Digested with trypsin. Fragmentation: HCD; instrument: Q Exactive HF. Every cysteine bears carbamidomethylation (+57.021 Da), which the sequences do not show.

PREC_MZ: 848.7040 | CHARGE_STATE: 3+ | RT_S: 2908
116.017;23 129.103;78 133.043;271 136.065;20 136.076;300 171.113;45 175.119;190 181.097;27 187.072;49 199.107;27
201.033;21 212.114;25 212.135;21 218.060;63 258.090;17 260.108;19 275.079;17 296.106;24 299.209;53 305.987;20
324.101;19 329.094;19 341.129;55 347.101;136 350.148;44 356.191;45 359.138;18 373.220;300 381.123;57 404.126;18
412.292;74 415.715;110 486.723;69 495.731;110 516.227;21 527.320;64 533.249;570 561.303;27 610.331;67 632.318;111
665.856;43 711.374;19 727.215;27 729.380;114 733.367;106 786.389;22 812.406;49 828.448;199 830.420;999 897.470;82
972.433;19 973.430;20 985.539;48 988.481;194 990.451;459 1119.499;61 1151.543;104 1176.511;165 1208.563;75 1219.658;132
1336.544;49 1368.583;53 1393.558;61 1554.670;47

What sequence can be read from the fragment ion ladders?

In neutral form, the 3+ precursor at m/z 848.7040 has a mass of 2543.090 Da.

y series, read from the C-terminus, starting from water plus a proton (19.018):
y1 175.119: +156.101 = R
y3 373.220: +198.101 = a gap (could be P + T, in either order)
y4 533.249: +160.029 = C(+57.02)
y5 632.318: +99.069 = V
y6 733.367: +101.049 = T
y7 830.420: +97.053 = P
y8 990.451: +160.031 = C(+57.02)
y9 1119.499: +129.048 = E
y10 1176.511: +57.012 = G
y11 1336.544: +160.033 = C(+57.02)
y12 1393.558: +57.014 = G
What is left from the last y ion to MH+: 1150.54 = residues left unassigned

b fragments, read from the N-terminus, starting with one proton (1.007):
b 299.209: +298.202 = residues left unassigned
b 412.292: +113.083 = L/I
b 527.320: +115.028 = D
b 729.380: +202.060 = a gap (could be A + M, or D + S, in either order)
b 828.448: +99.068 = V
b 988.481: +160.033 = C(+57.02)
b 1151.543: +163.062 = Y
b 1208.563: +57.020 = G
b 1368.583: +160.020 = C(+57.02)

The steps fix {298.202}LD{202.060}VCYGCGECPTVC{198.101}R, where a mass stands for residues that they leave open. L = Leu or Ile.

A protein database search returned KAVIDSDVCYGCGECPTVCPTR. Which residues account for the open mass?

KAV accounts for the 298.202 gap (calc. 298.200).
SD accounts for the 202.060 gap (calc. 202.059).
PT accounts for the 198.101 gap (calc. 198.100).
Calculated mass 2543.091 Da; observed 2543.090 Da.

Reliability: very high
Fragment ions:
y1 +R	175.119
y3 +PT	373.220
y4 +C	533.249
y5 +V	632.318
y6 +T	733.367
y7 +P	830.420
y7++	415.715
y8 +C	990.451
y8++	495.731
y9 +E	1119.499
y10 +G	1176.511
y11 +C	1336.544
y12 +G	1393.558
b3 +KAV	299.209
b4 +I	412.292
b5 +D	527.320
b7 +SD	729.380
b8 +V	828.448
b9 +C	988.481
b10 +Y	1151.543
b11 +G	1208.563
b12 +C	1368.583
b14 +GE	1554.670
y3-NH3	356.191
y4-NH3	516.227
y7-H2O	812.406
y8-H2O	972.433
y8-NH3	973.430
y8-H2O++	486.723
b7-H2O	711.374
int AV	171.113
int PT-H2O	181.097
int GE	187.072
int PT	199.107
int GC	218.060
int CP	258.090
int VC	260.108
int GCG	275.079
int CY-CO	296.106
int CY	324.101
int CGE-H2O	329.094
int CPT-H2O	341.129
int CGE	347.101
int CPT	359.138
int CYG	381.123
int GCGE	404.126
immonium C(cam)	133.043
immonium Y	136.076